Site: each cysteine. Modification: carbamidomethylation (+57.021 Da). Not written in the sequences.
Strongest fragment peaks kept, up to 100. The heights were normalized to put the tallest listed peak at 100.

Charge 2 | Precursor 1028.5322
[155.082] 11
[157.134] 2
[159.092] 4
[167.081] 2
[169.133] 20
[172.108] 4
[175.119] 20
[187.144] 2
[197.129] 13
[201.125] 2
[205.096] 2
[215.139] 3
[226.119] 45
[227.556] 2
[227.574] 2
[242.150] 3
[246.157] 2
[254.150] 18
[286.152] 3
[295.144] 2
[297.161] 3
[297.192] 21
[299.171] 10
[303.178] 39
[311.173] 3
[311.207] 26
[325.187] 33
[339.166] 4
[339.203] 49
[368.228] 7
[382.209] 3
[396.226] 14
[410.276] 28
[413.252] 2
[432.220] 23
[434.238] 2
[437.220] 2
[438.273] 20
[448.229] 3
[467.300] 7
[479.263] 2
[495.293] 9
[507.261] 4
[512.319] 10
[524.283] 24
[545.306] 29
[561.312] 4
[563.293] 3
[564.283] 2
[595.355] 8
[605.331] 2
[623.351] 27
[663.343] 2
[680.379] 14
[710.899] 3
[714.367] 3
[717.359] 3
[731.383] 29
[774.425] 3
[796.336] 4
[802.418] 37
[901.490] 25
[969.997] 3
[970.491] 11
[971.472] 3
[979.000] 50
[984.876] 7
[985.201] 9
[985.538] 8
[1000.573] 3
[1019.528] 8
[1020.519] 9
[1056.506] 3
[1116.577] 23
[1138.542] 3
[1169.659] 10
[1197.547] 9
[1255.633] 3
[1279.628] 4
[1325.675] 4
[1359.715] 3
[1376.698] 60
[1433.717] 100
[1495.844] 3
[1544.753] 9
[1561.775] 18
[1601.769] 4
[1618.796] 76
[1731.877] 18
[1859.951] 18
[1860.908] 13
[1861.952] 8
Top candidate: VPGALGQGPYSQVAWLEGAR 99%
Precursor error: -1.9 ppm
Cleavages seen: 17 of 19
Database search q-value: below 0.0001
Protein match: WD domain G-beta repeat protein (MXAN_1658, Q1DBR3)
Residues: 323-342
Observed mass: 2055.050 Da
Order not fixed by the main ion series: P9-Y10, S11-Q12
Peaks accounted for:
155.08  int(PG)
159.09  Imm-W
169.13  a(2)
175.12  y(1)
197.13  b(2)
226.12  int(PGA)
242.15  int(GAL)
246.16  y(2)
254.15  b(3)
286.15  y(3)-NH3
297.19  a(4)
299.17  int(LGQ)
303.18  y(3)
325.19  b(4)
339.20  int(PGAL)
396.23  int(PGALG)
410.28  a(5)
432.22  y(4)
438.27  b(5)
467.30  a(6)
495.29  b(6)
524.28  int(PGALGQ)
545.31  y(5)
595.36  a(7)
623.35  b(7)
663.34  b(8)-NH3
680.38  b(8)
717.36  y(13)++
731.38  y(6)
802.42  y(7)
901.49  y(8)
970.00  y(19)-H2O++
970.49  y(19)-NH3++
979.00  y(19)++
1019.53  precursor-H2O++
1116.58  y(10)
1325.68  b(14)
1376.70  y(12)
1433.72  y(13)
1544.75  y(14)-NH3
1561.78  y(14)
1601.77  y(15)-NH3
1618.80  y(15)
1731.88  y(16)
1859.95  y(18)

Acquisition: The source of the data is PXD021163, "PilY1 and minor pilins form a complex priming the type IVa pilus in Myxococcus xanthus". The specimen is from Myxococcus xanthus DK 1622. Sample details: strain: DK1622 derivative. Protease for the digest: trypsin. Analysis was carried out on Q Exactive.